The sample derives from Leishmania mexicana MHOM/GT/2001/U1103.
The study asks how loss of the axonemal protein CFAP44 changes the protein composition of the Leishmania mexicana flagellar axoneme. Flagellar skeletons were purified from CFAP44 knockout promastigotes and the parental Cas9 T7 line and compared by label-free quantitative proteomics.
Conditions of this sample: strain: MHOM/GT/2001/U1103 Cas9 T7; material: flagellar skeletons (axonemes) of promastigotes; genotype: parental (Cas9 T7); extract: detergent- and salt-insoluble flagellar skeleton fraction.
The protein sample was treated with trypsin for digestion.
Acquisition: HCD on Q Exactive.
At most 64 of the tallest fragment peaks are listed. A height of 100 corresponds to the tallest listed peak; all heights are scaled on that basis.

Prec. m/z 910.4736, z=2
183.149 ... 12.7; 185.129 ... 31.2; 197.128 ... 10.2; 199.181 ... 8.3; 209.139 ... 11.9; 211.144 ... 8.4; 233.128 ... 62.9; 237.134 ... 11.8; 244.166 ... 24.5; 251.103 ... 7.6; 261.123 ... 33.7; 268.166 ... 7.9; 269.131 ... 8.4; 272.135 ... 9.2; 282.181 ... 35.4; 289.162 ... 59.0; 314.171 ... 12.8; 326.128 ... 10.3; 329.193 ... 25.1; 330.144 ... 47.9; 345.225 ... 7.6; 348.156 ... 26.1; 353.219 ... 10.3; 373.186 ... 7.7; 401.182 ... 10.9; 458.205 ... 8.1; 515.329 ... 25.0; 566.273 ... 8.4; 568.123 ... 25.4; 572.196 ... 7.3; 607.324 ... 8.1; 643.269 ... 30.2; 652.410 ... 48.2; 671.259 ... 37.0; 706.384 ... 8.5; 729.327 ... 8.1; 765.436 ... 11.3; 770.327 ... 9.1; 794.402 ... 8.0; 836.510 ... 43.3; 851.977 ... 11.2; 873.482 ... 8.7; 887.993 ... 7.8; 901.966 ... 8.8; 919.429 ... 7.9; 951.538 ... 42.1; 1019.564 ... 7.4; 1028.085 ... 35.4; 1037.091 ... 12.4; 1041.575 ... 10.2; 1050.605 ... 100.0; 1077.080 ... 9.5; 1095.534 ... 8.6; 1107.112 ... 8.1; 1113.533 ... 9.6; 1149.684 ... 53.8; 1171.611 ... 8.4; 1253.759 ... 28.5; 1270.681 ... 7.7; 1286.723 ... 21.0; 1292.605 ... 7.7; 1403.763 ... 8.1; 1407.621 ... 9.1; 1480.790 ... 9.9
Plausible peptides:
* VMDGMHVVDAIHAVAVR (prob. 0.90)
Modifications: none; Chemical formula: C78H130N24O22S2; Monoisotopic mass: 1818.9233 Da; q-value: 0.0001; Protein's organism: Leishmania mexicana; Neutral mass: 1818.933 Da; Stretches of unproven order: V1-M5, A10-H12, A13-V14, A15-R17
Fragment assignments:
* 314.171 = int VVD
* 326.128 = int GMH
* 345.225 = y3
* 515.329 = y5
* 643.269 = a6
* 671.259 = b6
* 770.327 = b7
* 836.510 = y8
* 901.966 = precursor-NH3^2
* 951.538 = y9
* 1050.605 = y10
* 1149.684 = y11
* 1286.723 = y12